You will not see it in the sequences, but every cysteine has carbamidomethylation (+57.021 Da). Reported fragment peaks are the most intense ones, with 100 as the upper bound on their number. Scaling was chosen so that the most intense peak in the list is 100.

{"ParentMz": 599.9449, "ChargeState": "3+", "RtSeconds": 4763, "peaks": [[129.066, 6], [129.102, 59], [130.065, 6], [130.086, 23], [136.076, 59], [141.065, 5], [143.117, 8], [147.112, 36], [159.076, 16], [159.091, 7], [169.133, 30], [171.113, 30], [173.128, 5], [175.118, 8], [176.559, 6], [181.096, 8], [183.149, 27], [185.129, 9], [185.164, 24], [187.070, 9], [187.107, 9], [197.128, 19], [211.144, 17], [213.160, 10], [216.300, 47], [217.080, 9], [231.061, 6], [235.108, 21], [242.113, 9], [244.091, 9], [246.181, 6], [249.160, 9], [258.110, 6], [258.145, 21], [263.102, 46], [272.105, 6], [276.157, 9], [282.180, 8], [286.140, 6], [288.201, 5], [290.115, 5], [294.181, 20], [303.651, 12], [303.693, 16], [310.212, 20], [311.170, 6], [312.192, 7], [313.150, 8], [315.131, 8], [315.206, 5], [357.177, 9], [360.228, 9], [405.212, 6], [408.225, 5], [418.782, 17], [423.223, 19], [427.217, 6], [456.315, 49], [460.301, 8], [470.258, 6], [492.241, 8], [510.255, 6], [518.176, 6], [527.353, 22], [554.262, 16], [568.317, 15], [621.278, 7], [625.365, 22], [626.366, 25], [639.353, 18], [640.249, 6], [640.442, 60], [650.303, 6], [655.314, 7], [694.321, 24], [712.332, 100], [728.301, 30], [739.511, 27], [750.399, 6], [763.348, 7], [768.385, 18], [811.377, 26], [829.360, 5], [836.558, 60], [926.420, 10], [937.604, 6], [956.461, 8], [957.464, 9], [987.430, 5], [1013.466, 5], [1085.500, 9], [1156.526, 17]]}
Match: ASTPITDADDVGTMFEK (confidence 99%)
Precursor mass error: -0.5 ppm | Matched intensity: 31% | Cleavages seen: 11 of 16 | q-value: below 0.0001 | Species: Streptococcus mutans | Precursor neutral mass: 1796.813 Da
Labelled peaks:
147.112	y1
276.157	y2
423.223	y3
554.262	y4
655.314	y5
712.332	y6
926.420	y8
159.076	b2
357.177	b4
470.258	b5
987.430	b10
129.102	y1-H2O
130.086	y1-NH3
258.145	y2-H2O
405.212	y3-H2O
694.321	y6-H2O
811.377	y15-H2O^2
141.065	b2-H2O
242.113	b3-H2O
272.105	int. GTM-H2O
286.140	int. STP
290.115	int. GTM
294.181	int. TPI-H2O
312.192	int. TPI
427.217	int. PITD
Further peaks fit a co-eluting peptide: FDTPVIAPLVK (2+, m/z 600.36): y2 246.181, b2 263.102, y4 456.315, y5 527.353, y6 640.442, y7 739.511, y8 836.558, y9 937.604

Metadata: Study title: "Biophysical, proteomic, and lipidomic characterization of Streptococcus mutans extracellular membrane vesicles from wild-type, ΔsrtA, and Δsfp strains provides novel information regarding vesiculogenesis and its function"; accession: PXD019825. Taxon: Streptococcus mutans serotype C. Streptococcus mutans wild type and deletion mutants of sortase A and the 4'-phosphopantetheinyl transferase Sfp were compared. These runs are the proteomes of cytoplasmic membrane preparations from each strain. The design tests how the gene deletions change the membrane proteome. Experimental condition: material: cytoplasmic membrane; medium: Terleckyj defined medium; genotype: wild type. Protease for the digest: trypsin. Measurements were performed with Q Exactive HF as the instrument.